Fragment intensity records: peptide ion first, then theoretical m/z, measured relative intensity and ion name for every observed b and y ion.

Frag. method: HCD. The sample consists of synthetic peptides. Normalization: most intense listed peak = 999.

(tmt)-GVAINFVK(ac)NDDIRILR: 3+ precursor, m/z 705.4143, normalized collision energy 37
175.119 490 y1
279.198 40 y4 2+
287.192 70 b1
288.203 70 y2
335.740 999 y5 2+
386.260 150 b2
393.253 260 y6 2+
401.287 120 y3
450.767 40 y7 2+
457.297 340 b3
570.381 290 b4
642.375 30 y10 2+
670.472 120 y5
684.424 629 b5
715.909 50 y11 2+
772.931 60 y12 2+
785.499 70 y6
829.473 30 y13 2+
831.493 290 b6
857.478 120 b13 2+
864.991 30 y14 2+
900.526 50 y7
914.020 60 b14 2+
914.526 90 y15 2+
930.561 120 b7
970.562 110 b15 2+
1014.569 40 y8
1184.675 30 y9
1329.736 30 b10
1444.763 70 b11

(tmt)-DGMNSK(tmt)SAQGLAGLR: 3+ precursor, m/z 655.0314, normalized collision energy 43
175.119 999 y1
288.203 70 y2
345.197 490 b1
402.219 270 b2
416.262 140 y4
529.346 40 y5
533.259 170 b3
546.300 140 b6 2+
586.367 150 y6
589.816 140 b7 2+
615.380 40 y10 2+
625.334 150 b8 2+
647.302 150 b4
658.896 30 y11 2+
689.363 180 b9 2+
714.426 90 y7
715.917 30 y12 2+
717.874 370 b10 2+
734.334 70 b5
774.416 100 b11 2+
781.438 10 y13 2+
785.463 100 y8
809.948 160 y14 2+
838.446 60 b13 2+
872.495 170 y9
894.988 60 b14 2+

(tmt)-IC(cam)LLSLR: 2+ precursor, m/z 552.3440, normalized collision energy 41
175.119 999 y1
288.203 80 y2
343.254 500 b1
375.235 100 y3
488.319 60 y4
503.285 629 b2
601.403 160 y5
616.369 669 b3
729.453 390 b4
761.434 270 y6
816.485 300 b5

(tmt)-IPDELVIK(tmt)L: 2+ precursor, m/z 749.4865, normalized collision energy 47
343.254 999 b1
440.307 20 b2
489.360 559 y2
555.334 220 b3
602.444 290 y3
684.377 220 b4
701.512 130 y4
797.461 140 b5
814.596 30 y5
896.529 60 b6
943.639 30 y6
1155.719 40 y8

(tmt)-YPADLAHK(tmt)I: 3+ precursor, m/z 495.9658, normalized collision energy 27
313.713 999 y3 2+
349.232 300 y4 2+
393.234 100 b1
405.774 599 y5 2+
489.360 699 y2
499.269 399 b7 2+
547.332 100 y8 2+
626.419 399 y3
676.350 699 b4
789.434 200 b5
860.472 399 b6

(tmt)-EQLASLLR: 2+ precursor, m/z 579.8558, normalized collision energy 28
175.119 999 y1
288.203 50 y2
359.213 370 b1
401.287 60 y3
487.271 170 b2
559.356 200 y5
600.355 170 b3
671.393 180 b4
672.440 150 y6
758.425 350 b5
800.499 250 y7
871.509 569 b6
984.593 519 b7